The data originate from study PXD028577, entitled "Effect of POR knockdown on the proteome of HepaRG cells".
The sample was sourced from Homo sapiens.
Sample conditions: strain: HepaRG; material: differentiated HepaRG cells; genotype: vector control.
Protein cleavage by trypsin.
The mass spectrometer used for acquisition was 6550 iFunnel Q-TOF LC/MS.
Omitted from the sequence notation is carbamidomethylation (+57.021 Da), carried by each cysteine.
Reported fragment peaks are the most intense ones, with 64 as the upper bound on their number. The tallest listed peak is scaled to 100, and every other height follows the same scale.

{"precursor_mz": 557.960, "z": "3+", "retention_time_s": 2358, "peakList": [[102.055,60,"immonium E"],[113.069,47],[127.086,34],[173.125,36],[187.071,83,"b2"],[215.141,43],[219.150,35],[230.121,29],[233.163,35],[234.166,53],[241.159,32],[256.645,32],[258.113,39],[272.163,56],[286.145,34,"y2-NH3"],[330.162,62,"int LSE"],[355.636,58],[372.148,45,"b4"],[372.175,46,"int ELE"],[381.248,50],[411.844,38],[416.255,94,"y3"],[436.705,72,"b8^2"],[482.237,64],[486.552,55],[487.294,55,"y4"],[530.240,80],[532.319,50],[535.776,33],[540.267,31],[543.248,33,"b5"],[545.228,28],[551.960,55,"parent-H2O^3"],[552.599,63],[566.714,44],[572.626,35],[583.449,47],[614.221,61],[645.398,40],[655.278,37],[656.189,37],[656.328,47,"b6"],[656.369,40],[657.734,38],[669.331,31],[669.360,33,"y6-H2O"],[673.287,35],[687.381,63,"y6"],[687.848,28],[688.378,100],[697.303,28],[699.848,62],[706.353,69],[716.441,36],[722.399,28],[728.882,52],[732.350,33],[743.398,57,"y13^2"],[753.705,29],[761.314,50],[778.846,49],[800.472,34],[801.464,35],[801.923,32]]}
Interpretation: DANAK[Carbamyl]LSELEAALQR [0.85]
Mods: carbamylation on K5
Molecular formula: C69H118N22O26
Calculated monoisotopic mass: 1670.8588 Da
Matched intensity: 28%
Backbone bonds with an ion: 8 of 14
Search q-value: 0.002
Observed mass: 1670.858 Da